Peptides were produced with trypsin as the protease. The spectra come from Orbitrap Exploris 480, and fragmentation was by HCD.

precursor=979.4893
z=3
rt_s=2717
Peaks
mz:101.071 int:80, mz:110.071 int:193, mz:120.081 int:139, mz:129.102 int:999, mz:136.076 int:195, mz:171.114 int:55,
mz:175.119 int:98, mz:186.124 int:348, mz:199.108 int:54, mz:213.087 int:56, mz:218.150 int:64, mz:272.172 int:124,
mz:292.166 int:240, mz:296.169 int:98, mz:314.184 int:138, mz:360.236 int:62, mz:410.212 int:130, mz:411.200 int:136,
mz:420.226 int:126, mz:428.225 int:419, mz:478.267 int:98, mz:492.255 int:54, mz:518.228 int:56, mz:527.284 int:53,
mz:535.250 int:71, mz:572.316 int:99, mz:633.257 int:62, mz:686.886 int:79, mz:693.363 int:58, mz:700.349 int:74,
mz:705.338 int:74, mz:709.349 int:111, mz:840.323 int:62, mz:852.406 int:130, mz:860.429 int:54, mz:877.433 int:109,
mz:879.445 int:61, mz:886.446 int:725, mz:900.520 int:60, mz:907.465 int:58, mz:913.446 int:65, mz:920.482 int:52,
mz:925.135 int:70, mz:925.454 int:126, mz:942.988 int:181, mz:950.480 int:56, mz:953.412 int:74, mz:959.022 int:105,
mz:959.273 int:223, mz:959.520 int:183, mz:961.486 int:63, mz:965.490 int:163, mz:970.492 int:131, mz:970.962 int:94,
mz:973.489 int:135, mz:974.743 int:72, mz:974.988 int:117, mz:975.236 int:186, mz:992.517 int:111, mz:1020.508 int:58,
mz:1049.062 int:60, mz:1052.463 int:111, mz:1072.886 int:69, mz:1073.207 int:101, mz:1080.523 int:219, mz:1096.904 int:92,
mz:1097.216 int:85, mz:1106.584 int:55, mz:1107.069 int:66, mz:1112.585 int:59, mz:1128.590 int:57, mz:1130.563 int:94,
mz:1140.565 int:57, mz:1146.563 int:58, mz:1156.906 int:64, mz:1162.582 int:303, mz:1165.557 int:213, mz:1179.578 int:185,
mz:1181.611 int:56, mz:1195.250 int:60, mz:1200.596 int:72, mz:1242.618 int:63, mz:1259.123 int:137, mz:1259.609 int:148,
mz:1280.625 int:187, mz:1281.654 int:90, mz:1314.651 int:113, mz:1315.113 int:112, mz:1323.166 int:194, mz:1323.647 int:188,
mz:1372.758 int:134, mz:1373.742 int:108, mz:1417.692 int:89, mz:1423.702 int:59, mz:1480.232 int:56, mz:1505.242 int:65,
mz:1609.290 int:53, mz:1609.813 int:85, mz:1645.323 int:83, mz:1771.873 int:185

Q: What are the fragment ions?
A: 886.446 -> y16 2+, 292.166 -> b2, 1080.523 -> y9, 1165.557 -> b10, 136.076 -> imm Y, 110.071 -> imm H, 1280.625 -> y11, 1771.873 -> y16, 1179.578 -> y10, 942.988 -> y17 2+, 965.490 -> y8, 120.081 -> imm F, 1259.123 -> y23 2+, 973.489 -> prec-H2O 3+, 852.406 -> y7, 420.226 -> b3, 709.349 -> y12 2+, 1052.463 -> b9, 992.517 -> y18 2+, 877.433 -> y16-H2O 2+, 175.119 -> y1, 1417.692 -> y12, 101.071 -> imm Q, 953.412 -> b8, 700.349 -> y12-H2O 2+, 705.338 -> y6, 535.250 -> b4, 925.135 -> y25 3+, 840.323 -> b7, 879.445 -> b16 2+, 1049.062 -> y19 2+, 518.228 -> b4-NH3, 1106.584 -> y20 2+, 492.255 -> int. PSGLH

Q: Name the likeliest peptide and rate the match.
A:
1. YKQDSCDIVIPSGLHTVDIFVENMGR 90%